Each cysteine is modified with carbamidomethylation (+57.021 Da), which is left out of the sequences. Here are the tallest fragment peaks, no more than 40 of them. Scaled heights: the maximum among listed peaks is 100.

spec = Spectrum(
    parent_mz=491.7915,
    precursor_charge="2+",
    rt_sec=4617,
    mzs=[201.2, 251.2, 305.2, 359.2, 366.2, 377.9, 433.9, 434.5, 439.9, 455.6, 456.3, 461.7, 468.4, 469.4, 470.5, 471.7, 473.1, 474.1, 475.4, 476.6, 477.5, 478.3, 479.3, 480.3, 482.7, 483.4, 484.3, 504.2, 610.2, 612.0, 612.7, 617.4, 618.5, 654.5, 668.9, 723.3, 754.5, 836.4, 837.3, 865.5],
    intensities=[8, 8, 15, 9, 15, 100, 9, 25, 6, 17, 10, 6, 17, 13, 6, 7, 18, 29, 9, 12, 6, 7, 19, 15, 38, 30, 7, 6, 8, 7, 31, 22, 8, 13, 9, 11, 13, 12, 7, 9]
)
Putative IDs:
- DLHLMLIK | confident
Theoretical neutral mass: 981.5681 Da | Error: +0.3 ppm | Intensity explained: 47% | Organism: Saccharomyces cerevisiae | Observed mass: 981.568 Da
Peak identities: 504.2: y(4), 617.4: y(5) +L, 754.5: y(6) +H, 377.9: y(6) 2+, 434.5: y(7) 2+ +L, 366.2: b(3) +DLH, 479.3: b(4) +L, 610.2: b(5) +M, 723.3: b(6) +L, 836.4: b(7) +I, 201.2: a(2), 482.7: parent-H2O 2+, 618.5: y(5) isotope, 837.3: b(7) isotope

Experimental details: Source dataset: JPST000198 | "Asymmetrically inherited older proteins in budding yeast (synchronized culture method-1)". Species sampled: Saccharomyces cerevisiae. The study looks for older proteins that are asymmetrically kept by budding yeast mother cells during division. Cells were synchronized in G1 with alpha-factor mating pheromone, then grown through one cycle while newly made proteins were labelled with a stable isotope amino acid. Mother and daughter cells were then separated and analysed in three datasets, each split into fractions. Experimental condition: material: daughter cells; treatment: alpha-factor synchronization; time: one cell cycle after G1 release; fraction: fraction 15. The proteins had been digested by trypsin. Instrument | LTQ Orbitrap. MS2 resolution: low (0.5 m/z tolerance).